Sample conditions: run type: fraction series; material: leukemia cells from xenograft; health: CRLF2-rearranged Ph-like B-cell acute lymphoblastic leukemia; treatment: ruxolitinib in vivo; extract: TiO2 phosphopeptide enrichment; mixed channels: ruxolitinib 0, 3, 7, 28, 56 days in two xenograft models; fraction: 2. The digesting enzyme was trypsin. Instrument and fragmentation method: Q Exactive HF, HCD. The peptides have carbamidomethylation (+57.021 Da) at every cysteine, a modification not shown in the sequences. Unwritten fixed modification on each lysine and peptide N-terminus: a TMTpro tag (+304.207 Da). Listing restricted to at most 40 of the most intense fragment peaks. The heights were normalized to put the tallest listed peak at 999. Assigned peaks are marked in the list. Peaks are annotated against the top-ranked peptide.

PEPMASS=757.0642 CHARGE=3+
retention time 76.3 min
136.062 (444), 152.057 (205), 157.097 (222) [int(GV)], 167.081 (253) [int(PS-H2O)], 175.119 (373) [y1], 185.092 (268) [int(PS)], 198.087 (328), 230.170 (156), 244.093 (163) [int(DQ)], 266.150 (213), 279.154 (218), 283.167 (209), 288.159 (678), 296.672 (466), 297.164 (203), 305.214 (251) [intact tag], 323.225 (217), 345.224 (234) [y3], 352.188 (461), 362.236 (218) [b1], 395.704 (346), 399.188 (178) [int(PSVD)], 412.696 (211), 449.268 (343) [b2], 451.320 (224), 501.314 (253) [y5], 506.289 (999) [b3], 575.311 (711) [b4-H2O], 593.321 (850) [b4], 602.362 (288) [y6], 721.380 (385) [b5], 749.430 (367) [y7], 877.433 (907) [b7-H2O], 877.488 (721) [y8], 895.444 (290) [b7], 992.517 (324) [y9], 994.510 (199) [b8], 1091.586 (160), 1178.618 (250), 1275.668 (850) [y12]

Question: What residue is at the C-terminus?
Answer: That is arginine (R).

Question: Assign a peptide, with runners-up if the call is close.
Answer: GSGSQSSVPSVDQFTGVGIR (0.99)

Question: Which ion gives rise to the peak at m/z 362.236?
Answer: m/z 362.236 is identified as b1, representing the first residue (G), charge 1+.

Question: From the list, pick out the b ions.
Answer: b1, b2, b3, b4, b5, b7 and b8.

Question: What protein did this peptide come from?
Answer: Structural maintenance of chromosomes protein 3 (Smc3, Q9CW03), residues 1080 to 1099.